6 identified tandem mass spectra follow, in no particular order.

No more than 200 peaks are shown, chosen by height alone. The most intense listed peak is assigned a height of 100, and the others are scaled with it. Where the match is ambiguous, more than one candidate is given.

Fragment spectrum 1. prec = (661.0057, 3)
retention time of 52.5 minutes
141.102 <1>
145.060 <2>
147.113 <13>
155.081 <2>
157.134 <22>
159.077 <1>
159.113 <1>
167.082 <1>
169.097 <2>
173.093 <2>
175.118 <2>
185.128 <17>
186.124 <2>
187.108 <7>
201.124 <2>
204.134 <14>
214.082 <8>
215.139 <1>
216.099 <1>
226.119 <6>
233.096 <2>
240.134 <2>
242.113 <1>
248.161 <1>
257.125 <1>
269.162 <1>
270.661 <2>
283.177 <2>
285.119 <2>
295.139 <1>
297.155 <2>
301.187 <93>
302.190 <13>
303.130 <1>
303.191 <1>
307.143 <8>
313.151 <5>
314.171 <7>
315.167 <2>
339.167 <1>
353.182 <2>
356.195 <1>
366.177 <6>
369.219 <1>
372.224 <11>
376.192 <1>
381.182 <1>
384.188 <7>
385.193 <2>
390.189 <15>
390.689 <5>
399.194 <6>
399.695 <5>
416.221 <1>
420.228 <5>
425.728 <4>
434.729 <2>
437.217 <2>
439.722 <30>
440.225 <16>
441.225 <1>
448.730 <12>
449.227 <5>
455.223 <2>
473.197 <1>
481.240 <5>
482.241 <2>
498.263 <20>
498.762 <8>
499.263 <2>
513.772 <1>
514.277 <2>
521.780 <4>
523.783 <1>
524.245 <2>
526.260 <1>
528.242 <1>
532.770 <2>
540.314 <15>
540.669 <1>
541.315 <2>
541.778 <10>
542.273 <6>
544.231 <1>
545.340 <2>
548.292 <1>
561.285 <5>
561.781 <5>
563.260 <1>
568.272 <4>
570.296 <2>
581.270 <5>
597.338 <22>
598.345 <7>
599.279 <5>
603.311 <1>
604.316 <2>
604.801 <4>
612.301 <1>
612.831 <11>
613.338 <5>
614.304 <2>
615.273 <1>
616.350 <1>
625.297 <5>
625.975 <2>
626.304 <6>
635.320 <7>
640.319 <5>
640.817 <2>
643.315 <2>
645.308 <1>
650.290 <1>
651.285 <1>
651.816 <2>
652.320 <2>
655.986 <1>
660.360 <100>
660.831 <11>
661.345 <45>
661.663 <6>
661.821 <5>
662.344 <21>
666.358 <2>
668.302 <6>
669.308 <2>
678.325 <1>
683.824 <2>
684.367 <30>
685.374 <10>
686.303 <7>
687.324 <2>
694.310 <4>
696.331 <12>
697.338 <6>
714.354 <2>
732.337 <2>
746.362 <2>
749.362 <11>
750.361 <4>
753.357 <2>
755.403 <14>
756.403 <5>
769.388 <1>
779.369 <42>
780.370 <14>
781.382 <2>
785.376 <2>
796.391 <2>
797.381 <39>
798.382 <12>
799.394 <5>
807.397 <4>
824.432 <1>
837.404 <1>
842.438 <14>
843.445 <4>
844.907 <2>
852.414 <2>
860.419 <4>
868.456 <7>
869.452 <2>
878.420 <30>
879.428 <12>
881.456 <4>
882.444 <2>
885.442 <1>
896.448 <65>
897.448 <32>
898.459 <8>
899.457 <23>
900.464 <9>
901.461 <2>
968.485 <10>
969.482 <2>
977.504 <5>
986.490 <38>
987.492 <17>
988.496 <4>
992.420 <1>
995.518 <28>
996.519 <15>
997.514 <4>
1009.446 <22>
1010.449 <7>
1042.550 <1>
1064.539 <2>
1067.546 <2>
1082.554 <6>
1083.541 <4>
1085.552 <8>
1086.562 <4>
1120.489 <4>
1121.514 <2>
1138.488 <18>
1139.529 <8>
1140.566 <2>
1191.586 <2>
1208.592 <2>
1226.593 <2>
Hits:
- PPGTGASGATVVSGSASGPAAPGK [0.99]
Modifications: none
Protein match: Transcription initiation factor TFIID subunit 5 (TAF5, Q15542)
Order taken from the database: P1-T4, G5-A6, P19-A20
Fragment ions: 141.102 PA-CO internal | 145.060 SG internal | 147.113 y1 | 155.081 PG internal | 159.077 GT internal | 169.097 PA internal | 173.093 AT internal | 186.124 y2-H2O | 187.108 y2-NH3 | 201.124 TV internal | 204.134 y2 | 216.099 GTG internal | 226.119 GPA internal | 240.134 PAA internal | 242.113 SGP internal | 270.661 y6++ | 283.177 y3-H2O | 297.155 GPAA internal | 301.187 y3 | 302.190 y3 M+1 | 303.130 SGSA internal | 303.191 y3 M+2 | 313.151 PGTG internal | 353.182 b4 | 372.224 y4 | 384.188 PGTGA internal | 385.193 PGTGA internal M+1 | 481.240 b6 | 482.241 b6 M+1 | 540.314 y6 | 541.315 y6 M+1 | 568.272 b7 | 597.338 y7 | 598.345 y7 M+1 | 625.297 b8 | 666.358 y8-H2O | 678.325 b9-H2O | 684.367 y8 | 685.374 y8 M+1 | 696.331 b9 | 697.338 b9 M+1 | 755.403 y9 | 756.403 y9 M+1 | 769.388 a10 | 779.369 b10-H2O | 780.370 b10-H2O M+1 | 797.381 b10 | 798.382 b10 M+1 | 824.432 y10-H2O | 842.438 y10 | 843.445 y10 M+1 | 868.456 a11 | 869.452 a11 M+1 | 881.456 y11-H2O | 885.442 y22-NH3++ | 896.448 b11 | 897.448 b11 M+1 | 899.457 y11 | 900.464 y11 M+1 | 901.461 y11 M+2 | 968.485 y12-H2O | 969.482 y12-H2O M+1 | 977.504 b12-H2O | 986.490 y12 | 987.492 y12 M+1 | 988.496 y12 M+2 | 995.518 b12 | 996.519 b12 M+1 | 997.514 b12 M+2 | 1064.539 b13-H2O | 1067.546 y13-H2O | 1082.554 b13 | 1085.552 y13 | 1086.562 y13 M+1 | 1208.592 b15-H2O | 1226.593 b15

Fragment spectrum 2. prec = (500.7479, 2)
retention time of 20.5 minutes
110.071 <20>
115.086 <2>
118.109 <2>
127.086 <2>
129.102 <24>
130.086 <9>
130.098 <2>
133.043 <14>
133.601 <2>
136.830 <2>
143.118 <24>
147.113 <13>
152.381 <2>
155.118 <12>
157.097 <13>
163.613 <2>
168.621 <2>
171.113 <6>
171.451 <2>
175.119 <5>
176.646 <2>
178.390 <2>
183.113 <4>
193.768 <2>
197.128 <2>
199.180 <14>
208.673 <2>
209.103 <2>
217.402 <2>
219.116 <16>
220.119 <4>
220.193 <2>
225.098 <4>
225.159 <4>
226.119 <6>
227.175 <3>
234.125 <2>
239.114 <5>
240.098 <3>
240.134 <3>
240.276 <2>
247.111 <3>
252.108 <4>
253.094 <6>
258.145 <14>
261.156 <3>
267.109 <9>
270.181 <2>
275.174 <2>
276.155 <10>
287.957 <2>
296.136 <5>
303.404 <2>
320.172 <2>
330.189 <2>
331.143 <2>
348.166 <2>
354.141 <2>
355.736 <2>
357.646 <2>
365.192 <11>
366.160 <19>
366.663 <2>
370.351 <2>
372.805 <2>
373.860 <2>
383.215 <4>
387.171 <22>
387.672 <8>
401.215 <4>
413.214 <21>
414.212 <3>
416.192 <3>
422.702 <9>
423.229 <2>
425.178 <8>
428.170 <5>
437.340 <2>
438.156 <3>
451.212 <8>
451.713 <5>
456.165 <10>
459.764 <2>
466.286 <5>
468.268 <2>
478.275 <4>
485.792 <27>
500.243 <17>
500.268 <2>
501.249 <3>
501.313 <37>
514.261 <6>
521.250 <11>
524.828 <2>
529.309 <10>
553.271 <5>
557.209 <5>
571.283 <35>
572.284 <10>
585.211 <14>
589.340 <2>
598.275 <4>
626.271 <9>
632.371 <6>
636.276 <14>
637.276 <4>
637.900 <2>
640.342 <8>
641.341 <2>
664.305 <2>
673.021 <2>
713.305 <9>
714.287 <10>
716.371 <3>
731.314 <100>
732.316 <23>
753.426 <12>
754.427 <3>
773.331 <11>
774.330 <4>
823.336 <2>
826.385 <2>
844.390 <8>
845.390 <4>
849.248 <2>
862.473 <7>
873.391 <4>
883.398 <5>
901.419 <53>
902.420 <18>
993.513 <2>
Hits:
- VGIC[+57.0215]GTHEK [0.99]
Modifications: carbamidomethylation on C4
Protein match: Prostaglandin reductase 2 (PTGR2, Q8N8N7)
Order taken from the database: none
Fragment ions: 110.071 imm(H) | 129.102 a2 | 130.086 y1-NH3 | 133.043 imm(C(cam)) | 143.118 GI-CO internal | 147.113 y1 | 157.097 b2 | 171.113 GI internal | 239.114 TH internal | 258.145 y2-H2O | 267.109 HE internal | 270.181 b3 | 276.155 y2 | 296.136 GTH internal | 331.143 GIC[+57.0215] internal | 357.646 y6-NH3++ | 366.160 y6++ | 366.663 y6++ M+1 | 413.214 y3 | 422.702 y7++ | 425.178 GTHE internal | 451.212 y8++ | 451.713 y8++ M+1 | 456.165 C[+57.0215]GTH internal | 514.261 y4 | 553.271 y5-H2O | 571.283 y5 | 572.284 y5 M+1 | 713.305 y6-H2O | 714.287 y6-NH3 | 731.314 y6 | 732.316 y6 M+1 | 826.385 y7-H2O | 844.390 y7 | 845.390 y7 M+1 | 901.419 y8 | 902.420 y8 M+1

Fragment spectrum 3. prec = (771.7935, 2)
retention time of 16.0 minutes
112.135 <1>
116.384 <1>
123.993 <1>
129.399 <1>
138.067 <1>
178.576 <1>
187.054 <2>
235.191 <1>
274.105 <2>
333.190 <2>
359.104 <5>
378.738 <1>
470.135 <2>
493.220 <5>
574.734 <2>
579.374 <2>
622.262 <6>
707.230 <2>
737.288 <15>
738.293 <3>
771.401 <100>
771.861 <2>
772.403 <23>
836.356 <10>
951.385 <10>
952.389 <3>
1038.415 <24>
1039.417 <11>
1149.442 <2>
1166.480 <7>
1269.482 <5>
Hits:
- DTC[+57.0215]QSDVDEC[+57.0215]SAR [0.99]
Modifications: carbamidomethylation on C3 and carbamidomethylation on C10
Protein match: Epidermal growth factor-like protein 7 (EGFL7, Q9UHF1)
Order taken from the database: D1-C3, S11-R13
Fragment ions: 333.190 y3 | 359.104 b3-H2O | 493.220 y4 | 574.734 y10-H2O++ | 622.262 y5 | 707.230 b6 | 737.288 y6 | 738.293 y6 M+1 | 836.356 y7 | 951.385 y8 | 952.389 y8 M+1 | 1038.415 y9 | 1039.417 y9 M+1 | 1149.442 y10-NH3 | 1166.480 y10

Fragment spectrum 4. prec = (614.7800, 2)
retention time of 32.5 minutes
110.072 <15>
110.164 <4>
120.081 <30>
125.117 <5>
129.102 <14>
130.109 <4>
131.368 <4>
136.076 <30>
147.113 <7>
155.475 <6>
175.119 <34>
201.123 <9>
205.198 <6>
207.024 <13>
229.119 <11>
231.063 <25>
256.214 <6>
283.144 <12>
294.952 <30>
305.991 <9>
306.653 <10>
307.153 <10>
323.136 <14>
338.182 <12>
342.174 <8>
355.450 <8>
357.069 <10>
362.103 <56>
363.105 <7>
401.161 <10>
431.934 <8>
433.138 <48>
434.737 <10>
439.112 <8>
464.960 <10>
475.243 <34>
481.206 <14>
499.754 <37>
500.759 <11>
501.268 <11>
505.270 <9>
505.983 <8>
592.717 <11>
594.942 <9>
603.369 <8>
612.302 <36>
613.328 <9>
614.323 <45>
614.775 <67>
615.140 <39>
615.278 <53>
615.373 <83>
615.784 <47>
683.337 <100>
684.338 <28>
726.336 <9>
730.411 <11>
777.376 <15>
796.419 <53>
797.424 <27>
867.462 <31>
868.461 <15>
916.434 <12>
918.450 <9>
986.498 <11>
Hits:
- DDMAIAHHYR [0.99]
Modifications: none
Protein match: Protein CBFA2T1 (RUNX1T1, Q06455)
Order taken from the database: none
Fragment ions: 110.072 imm(H) | 136.076 imm(Y) | 175.119 y1 | 231.063 b2 | 338.182 y2 | 342.174 y5++ | 362.103 b3 | 363.105 b3 M+1 | 433.138 b4 | 475.243 y3 | 499.754 y8++ | 612.302 y4 | 683.337 y5 | 684.338 y5 M+1 | 796.419 y6 | 797.424 y6 M+1 | 867.462 y7 | 868.461 y7 M+1

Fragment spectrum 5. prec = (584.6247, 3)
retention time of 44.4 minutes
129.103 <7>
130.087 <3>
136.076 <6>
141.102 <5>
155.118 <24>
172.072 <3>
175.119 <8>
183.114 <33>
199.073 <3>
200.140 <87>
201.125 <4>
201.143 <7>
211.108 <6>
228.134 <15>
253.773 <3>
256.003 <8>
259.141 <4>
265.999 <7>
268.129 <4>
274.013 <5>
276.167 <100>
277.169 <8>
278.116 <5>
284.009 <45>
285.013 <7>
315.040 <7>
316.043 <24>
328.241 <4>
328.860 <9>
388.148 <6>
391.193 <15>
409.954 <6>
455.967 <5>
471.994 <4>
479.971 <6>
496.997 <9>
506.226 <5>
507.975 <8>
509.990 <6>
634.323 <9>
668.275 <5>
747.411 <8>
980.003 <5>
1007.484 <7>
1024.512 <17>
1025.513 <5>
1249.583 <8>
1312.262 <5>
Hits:
- NLGNTDINYIKDDTR [0.99]
Modifications: none
Protein match: Ubiquitin carboxyl-terminal hydrolase 15 (USP15, Q9Y4E8)
Order taken from the database: N1-L2, G3-I7, N8-Y9
Fragment ions: 136.076 imm(Y) | 172.072 GN internal | 175.119 y1 | 200.140 a2 | 201.143 a2 M+1 | 211.108 b2-NH3 | 228.134 b2 | 259.141 y2-NH3 | 268.129 b3-NH3 | 276.167 y2 | 277.169 y2 M+1 | 278.116 NY internal | 388.148 GNTD internal | 391.193 y3 | 506.226 y4 | 634.323 y5 | 747.411 y6 | 1007.484 y8-NH3 | 1024.512 y8 | 1025.513 y8 M+1

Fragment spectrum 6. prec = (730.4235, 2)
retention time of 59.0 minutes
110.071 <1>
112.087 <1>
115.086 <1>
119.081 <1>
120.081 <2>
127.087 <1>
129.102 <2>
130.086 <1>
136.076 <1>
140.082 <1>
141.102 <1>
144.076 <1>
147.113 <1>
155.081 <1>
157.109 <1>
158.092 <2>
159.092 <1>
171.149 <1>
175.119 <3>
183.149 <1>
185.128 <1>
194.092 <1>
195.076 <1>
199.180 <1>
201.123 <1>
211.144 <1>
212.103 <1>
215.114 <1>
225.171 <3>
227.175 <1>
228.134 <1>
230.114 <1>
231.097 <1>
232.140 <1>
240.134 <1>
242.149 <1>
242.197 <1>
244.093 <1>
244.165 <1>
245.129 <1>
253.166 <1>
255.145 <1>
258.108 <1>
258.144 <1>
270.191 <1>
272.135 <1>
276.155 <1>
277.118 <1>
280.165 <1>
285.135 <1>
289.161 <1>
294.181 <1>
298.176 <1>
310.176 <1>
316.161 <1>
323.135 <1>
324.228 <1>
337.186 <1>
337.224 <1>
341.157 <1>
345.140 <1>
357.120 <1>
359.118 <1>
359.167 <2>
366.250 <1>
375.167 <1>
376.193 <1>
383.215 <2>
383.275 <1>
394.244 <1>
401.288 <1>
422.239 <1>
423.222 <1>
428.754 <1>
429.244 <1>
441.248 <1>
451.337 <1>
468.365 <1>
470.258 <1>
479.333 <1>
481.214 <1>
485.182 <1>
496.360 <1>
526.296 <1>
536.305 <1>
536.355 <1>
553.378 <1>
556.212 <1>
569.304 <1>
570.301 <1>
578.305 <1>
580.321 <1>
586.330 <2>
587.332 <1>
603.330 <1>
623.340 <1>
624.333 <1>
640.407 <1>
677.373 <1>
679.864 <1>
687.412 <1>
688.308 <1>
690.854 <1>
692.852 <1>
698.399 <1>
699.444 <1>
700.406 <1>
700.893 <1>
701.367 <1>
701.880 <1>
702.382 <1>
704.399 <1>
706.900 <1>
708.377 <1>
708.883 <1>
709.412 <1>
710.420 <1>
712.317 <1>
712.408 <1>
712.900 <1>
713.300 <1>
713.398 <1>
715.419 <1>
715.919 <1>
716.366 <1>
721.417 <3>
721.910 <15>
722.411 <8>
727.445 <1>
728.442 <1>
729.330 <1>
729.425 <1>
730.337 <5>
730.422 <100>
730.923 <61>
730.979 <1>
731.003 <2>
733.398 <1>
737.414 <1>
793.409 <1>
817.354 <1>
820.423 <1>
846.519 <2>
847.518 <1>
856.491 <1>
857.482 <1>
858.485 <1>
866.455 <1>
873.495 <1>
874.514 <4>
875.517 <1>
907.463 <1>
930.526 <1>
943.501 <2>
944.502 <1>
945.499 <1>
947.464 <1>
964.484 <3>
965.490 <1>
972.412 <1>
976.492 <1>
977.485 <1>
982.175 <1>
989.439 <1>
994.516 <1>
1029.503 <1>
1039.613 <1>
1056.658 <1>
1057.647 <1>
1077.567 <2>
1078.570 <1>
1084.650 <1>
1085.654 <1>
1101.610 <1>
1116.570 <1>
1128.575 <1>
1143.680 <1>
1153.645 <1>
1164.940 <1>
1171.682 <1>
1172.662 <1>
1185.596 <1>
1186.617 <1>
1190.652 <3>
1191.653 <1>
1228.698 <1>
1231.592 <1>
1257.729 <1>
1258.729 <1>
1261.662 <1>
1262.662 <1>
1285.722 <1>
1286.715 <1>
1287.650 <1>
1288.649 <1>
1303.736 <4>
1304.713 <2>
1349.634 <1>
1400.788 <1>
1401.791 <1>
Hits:
- RILIGSSFPLSGGR [0.99]
Modifications: none
Protein match: Protein-arginine deiminase type-2 (PADI2, Q9Y2J8)
Order taken from the database: P9-L10
Fragment ions: 112.087 imm(R-NH3) | 120.081 imm(F) | 157.109 y1-H2O | 158.092 y1-NH3 | 175.119 y1 | 183.149 PL-CO internal | 199.180 IL-CO internal | 201.123 LS internal | 211.144 PL internal | 215.114 y2-NH3 | 227.175 IL internal | 232.140 y2 | 240.134 IGS-H2O internal | 242.197 a2 | 245.129 FP internal | 253.166 b2-NH3 | 258.144 IGS internal | 270.191 b2 | 272.135 y3-NH3 | 280.165 PLS-H2O internal | 289.161 y3 | 298.176 PLS internal | 359.167 y4-NH3 | 366.250 b3-NH3 | 376.193 y4 | 383.275 b3 | 428.754 b8-H2O++ | 429.244 b8-NH3++ | 468.365 a4 | 479.333 b4-NH3 | 496.360 b4 | 536.355 b5-NH3 | 553.378 b5 | 569.304 y6-NH3 | 586.330 y6 | 587.332 y6 M+1 | 640.407 b6 | 716.366 y7-NH3 | 721.417 parent-H2O++ | 721.910 parent-NH3++ | 722.411 parent-NH3++ M+1 | 727.445 b7 | 728.442 b7 M+1 | 730.422 parent++ | 730.923 parent++ M+1 | 733.398 y7 | 820.423 y8 | 846.519 a8 | 847.518 a8 M+1 | 857.482 b8-NH3 | 858.485 b8-NH3 M+1 | 874.514 b8 | 875.517 b8 M+1 | 907.463 y9 | 947.464 y10-NH3 | 964.484 y10 | 965.490 y10 M+1 | 1056.658 a10 | 1077.567 y11 | 1078.570 y11 M+1 | 1084.650 b10 | 1085.654 b10 M+1 | 1143.680 a11 | 1171.682 b11 | 1190.652 y12 | 1191.653 y12 M+1 | 1228.698 b12 | 1257.729 a13 | 1258.729 a13 M+1 | 1285.722 b13 | 1286.715 b13 M+1 | 1303.736 y13

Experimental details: Sample origin: Homo sapiens. These are HCD spectra.